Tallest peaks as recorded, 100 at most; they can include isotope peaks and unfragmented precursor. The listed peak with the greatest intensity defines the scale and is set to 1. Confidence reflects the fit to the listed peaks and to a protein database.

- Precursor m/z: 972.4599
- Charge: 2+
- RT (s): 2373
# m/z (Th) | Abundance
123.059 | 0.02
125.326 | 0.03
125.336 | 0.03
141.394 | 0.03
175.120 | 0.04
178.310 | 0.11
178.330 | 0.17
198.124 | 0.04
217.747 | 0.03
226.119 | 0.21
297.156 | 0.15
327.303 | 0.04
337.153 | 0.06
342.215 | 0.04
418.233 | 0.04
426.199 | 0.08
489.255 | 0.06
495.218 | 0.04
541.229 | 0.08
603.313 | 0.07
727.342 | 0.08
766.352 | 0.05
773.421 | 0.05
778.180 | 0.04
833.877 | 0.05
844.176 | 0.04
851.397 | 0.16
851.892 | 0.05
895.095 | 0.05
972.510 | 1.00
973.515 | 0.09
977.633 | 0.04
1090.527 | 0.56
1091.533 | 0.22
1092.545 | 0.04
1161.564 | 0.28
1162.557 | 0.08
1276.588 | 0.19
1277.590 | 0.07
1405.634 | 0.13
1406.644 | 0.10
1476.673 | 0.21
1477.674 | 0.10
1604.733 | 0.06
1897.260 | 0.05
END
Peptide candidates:
* LEPQAEDAPLNNYANER 0.99
Modifications: none
Formula: C82H126N24O31
Mass error: +1.6 ppm
Precursor neutral mass: 1942.905 Da
Annotated peaks: [(175.120, "y1"), (198.124, "internal PQ-CO"), (226.119, "internal PQ"), (297.156, "internal PQA"), (426.199, "internal EPQA"), (541.229, "internal PQAED"), (766.352, "y6"), (851.397, "y15²⁺"), (851.892, "y15²⁺ isotope"), (1090.527, "y9"), (1091.533, "y9 isotope"), (1092.545, "y9 2nd isotope"), (1161.564, "y10"), (1276.588, "y11"), (1277.590, "y11 isotope"), (1405.634, "y12"), (1406.644, "y12 isotope"), (1476.673, "y13"), (1477.674, "y13 isotope"), (1604.733, "y14")]

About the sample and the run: Protease used: trypsin. What were the spectra measured on? Orbitrap Fusion Lumos.